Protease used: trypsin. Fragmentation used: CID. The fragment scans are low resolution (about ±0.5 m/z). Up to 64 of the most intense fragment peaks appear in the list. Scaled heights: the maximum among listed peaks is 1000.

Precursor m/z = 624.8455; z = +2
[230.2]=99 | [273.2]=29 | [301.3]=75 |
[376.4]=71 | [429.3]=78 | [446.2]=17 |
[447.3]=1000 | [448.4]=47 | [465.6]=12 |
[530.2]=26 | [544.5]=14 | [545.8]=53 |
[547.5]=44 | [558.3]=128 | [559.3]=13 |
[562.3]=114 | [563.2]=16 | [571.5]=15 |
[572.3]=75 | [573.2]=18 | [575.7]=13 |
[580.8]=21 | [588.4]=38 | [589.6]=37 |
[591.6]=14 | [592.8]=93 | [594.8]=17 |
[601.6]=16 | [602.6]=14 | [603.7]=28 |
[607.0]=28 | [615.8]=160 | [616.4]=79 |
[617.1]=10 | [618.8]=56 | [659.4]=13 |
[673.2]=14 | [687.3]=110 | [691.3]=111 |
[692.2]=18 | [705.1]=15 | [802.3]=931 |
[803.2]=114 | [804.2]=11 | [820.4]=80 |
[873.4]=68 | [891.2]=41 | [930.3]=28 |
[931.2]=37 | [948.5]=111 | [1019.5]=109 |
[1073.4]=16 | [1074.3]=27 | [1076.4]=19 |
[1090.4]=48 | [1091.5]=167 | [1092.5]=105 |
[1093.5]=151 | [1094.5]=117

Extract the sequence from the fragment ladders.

The 2+ precursor ion, m/z 624.8455, has neutral mass 1247.676 Da.

y ions, from the C-terminus, starting at water plus a proton (19.018):
y1 376.4: +357.4 = K(+229.16)
y2 447.3: +70.9 = A
y3 562.3: +115.0 = D
y4 691.3: +129.0 = E
y5 820.4: +129.1 = E
y6 948.5: +128.1 = Q
From the final y ion to the whole peptide (MH+): 300.2 = A with the terminal +229.16

b fragments, read from the N-terminus, starting with one proton (1.007):
b1 301.3: +300.3 = A with the terminal +229.16
b3 558.3: +257.0 = a gap that fits A + W, or C(+57.02) + P, or E + Q, or R + T (order open)
b4 687.3: +129.0 = E
b5 802.3: +115.0 = D
b6 873.4: +71.1 = A
Remaining mass between the last b ion and MH+ - H2O: 357.3 = K(+229.16)

Result: (tmt)-AQEEDAK(tmt), 1247.676 Da (calculated).

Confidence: near certain
Peak identities:
273.2	a1
301.3	b1
376.4	y1
447.3	y2
448.4	y2 iso1
530.2	a3
558.3	b3
559.3	b3 iso1
562.3	y3
563.2	y3 iso1
615.8	precursor-H2O²⁺
687.3	b4
691.3	y4
692.2	y4 iso1
802.3	b5
803.2	b5 iso1
820.4	y5
873.4	b6
948.5	y6